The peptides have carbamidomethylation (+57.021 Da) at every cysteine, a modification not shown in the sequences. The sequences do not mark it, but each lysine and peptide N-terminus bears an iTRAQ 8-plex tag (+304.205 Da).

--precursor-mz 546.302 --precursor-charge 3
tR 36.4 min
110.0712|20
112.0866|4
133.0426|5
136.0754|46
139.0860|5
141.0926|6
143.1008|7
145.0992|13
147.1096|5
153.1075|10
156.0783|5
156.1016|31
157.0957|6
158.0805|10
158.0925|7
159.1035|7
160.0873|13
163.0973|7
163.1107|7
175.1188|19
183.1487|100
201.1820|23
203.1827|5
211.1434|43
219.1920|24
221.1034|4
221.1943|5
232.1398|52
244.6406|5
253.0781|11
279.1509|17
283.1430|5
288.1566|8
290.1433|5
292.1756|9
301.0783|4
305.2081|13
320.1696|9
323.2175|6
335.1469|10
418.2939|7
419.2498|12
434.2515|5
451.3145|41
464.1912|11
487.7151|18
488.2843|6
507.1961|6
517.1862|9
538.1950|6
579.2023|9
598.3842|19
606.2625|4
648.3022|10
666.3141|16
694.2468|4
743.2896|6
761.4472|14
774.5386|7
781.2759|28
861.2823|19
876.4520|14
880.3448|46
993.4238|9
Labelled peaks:
136.0754	imm Y
451.3145	y1
598.3842	y2
666.3141	b3
876.4520	b5
761.4472	y3
419.2498	b1
648.3022	b3-H2O
133.0426	imm C(cam)
Proposed peptides:
1) NCSPIYFK (0.99)
Chemical formula: C61[13C]14H117N17[15N]2O19S
Monoisotopic mass: 1635.8904 Da
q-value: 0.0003
Protein: Uncharacterized protein (C7M84_007516, A0A423TC23)
Location: 74-81
Measured neutral mass: 1635.884 Da

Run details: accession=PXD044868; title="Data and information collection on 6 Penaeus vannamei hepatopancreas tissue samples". Taxonomy: Penaeus vannamei. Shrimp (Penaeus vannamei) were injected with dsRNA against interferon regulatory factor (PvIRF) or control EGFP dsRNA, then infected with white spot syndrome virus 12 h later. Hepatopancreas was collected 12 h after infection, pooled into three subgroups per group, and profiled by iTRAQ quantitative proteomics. Sample conditions: material: hepatopancreas; treatment: white spot syndrome virus infection; time: 12 h post infection. Protein cleavage by trypsin. Instrument: Q Exactive HF.